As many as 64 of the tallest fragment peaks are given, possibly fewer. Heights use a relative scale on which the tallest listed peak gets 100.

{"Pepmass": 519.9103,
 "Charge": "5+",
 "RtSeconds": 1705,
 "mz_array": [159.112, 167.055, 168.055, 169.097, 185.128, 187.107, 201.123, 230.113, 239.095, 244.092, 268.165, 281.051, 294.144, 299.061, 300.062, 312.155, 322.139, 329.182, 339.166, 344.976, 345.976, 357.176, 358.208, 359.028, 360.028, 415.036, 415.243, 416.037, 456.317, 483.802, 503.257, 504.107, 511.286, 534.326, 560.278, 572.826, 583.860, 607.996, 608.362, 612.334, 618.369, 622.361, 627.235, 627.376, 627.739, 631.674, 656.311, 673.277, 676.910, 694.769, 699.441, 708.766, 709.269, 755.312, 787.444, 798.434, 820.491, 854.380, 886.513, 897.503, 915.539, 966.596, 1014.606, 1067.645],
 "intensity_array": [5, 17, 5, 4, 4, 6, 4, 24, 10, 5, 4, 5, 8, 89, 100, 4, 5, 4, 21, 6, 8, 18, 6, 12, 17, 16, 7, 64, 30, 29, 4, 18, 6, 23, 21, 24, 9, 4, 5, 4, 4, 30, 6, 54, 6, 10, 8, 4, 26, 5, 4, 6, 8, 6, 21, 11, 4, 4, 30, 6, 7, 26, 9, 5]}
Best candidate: TQKPPQKPAPAVVSVTPAVKDPLVK
Probability correct: 90%
Runners-up: none found
Chemical formula: C119H203N31O33
Precursor mass error: -0.3 ppm
Source protein: Integrator complex subunit 12 (INTS12, Q96CB8)
Protein positions: 223-247
Measured neutral mass: 2594.515 Da
Order not fixed by the main ion series: T1-Q2, P4-A11, P17-V19, K20-D21, P22-K25
Annotated peaks:
m/z 627.376: y12 2+
m/z 622.361: b12 2+
m/z 456.317: y4
m/z 483.802: y9 2+
m/z 966.596: y9
m/z 676.910: y13 2+
m/z 230.113: b2
m/z 572.826: b11 2+
m/z 534.326: y10 2+
m/z 583.860: y11 2+
m/z 415.243: b12 3+
m/z 511.286: internal PAVKD
m/z 358.208: b3
m/z 1067.645: y10
m/z 268.165: internal PAV
m/z 699.441: y6
m/z 618.369: y12-H2O 2+

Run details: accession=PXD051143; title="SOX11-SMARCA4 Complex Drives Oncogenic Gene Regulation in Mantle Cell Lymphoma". This one is from Homo sapiens. The sample: strain: JVM2; material: nuclear protein extract; genotype: BioID2 only (control); treatment: doxycycline 0.1 ug/mL and biotin 50 uM; time: 24 h; extract: streptavidin pull-down of biotinylated proteins. Proteolytic enzyme: trypsin. Fragmentation was carried out by HCD, with Orbitrap Fusion Lumos as the instrument.